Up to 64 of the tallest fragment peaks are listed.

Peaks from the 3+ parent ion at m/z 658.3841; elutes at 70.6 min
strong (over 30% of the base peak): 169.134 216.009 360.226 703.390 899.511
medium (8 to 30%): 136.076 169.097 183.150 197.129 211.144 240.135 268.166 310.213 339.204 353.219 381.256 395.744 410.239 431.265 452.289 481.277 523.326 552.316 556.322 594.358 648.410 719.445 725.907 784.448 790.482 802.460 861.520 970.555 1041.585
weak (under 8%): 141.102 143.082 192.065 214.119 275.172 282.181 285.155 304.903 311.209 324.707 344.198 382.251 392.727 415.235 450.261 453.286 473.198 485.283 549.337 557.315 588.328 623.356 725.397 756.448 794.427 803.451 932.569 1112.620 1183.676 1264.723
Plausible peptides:
* AAPLVAAPVAAAAPVFAARAAP (0.99)
PTMs: none
Elemental formula: C92H149N25O23
Calculated monoisotopic mass: 1972.1258 Da
Precursor mass error: +2.4 ppm
Backbone bonds with an ion: 15 of 21
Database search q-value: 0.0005
From protein: Larval cuticle protein A2B (HERILL_LOCUS6310, A0A7R8YT67)
Taxon: Hermetia illucens
Order taken from the database: P8-V9, A18-P22
Peak assignments:
* 899.511 = y9
* 703.390 = y7
* 169.134 = internal PV-CO
* 197.129 = internal PV
* 452.289 = b5
* 790.482 = b9
* 802.460 = y8
* 970.555 = y10
* 211.144 = internal PL
* 240.135 = b3
* 481.277 = internal PVAAAA
* 183.150 = internal PL-CO
* 725.907 = y16++
* 556.322 = y6
* 523.326 = b6
* 353.219 = b4
* 310.213 = internal PLV
* 268.166 = internal APV
* 339.204 = internal VAAP
* 1041.585 = y11
* 169.097 = y2-H2O
* 861.520 = b10
* 410.239 = internal PVAAA
* 594.358 = b7
* 282.181 = internal APL
* 143.082 = b2
* 485.283 = y5
* 285.155 = internal AAAA
* 932.569 = b11
* 450.261 = y9++
* 549.337 = internal PLVAAP
* 214.119 = internal AAA
* 1112.620 = y12
* 344.198 = internal PVF
* 415.235 = internal APVF

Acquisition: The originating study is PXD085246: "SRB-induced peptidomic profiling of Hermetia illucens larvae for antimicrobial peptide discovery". The sample was sourced from Hermetia illucens. Sample details: material: whole larvae; time: fifth-instar larvae, 24 h after challenge; treatment: untreated control; extract: 8 M urea lysate, ultrafiltration filtrate (peptides). These peptides were analyzed without prior protease digestion. The instrument in this experiment was Q Exactive HF-X; ions were fragmented by HCD.